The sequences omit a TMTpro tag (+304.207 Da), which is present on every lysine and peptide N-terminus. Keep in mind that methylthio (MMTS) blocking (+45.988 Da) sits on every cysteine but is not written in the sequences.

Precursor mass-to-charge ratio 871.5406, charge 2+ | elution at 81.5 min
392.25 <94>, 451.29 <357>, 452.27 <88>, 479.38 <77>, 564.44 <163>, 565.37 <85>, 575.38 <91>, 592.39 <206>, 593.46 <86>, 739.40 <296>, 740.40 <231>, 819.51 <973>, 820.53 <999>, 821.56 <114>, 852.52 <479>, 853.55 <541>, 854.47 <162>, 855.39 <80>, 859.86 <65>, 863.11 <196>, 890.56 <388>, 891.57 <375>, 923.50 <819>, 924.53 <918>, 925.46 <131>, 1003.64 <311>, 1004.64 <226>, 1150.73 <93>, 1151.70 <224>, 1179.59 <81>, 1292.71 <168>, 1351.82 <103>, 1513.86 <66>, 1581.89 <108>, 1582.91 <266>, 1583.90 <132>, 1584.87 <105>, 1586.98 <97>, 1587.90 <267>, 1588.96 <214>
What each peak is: y_5 (819.51) | b_6 (923.50) | b_5 (852.52) | y_6 (890.56) | y_1 or a_2 (451.29) | y_7 (1003.64) | b_4 (739.40) | y_7 iso1 (1004.64) | b_3 (592.39) | y_2 (564.44) | b_1 (392.25) | y_8 (1150.73) | b_3-NH3 (575.38) | b_3 iso1 (593.46) | b_2 (479.38)
Peptide call: SSLFLAPSALK
Certainty: 99%
PTMs: only the fixed ones | Formula: C69[13C]14H138N14[15N]4O21 | Monoisotopic mass: 1741.0635 Da | Mass error: +1.8 ppm | Matched intensity: 44% | Bond coverage: 7 of 10

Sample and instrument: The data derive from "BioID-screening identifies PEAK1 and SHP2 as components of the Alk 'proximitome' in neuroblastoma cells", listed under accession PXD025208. The sample material stems from Homo sapiens. The sample: strain: neuroblastoma cell line expressing inducible ALK-BirA*; material: cells; extract: streptavidin pull-down of biotinylated proteins. Peptides were generated by digestion with trypsin. The measurements used Orbitrap Fusion Lumos as the mass spectrometer and CID for fragmentation. Fragment masses are of low resolution, good to about 0.5 m/z.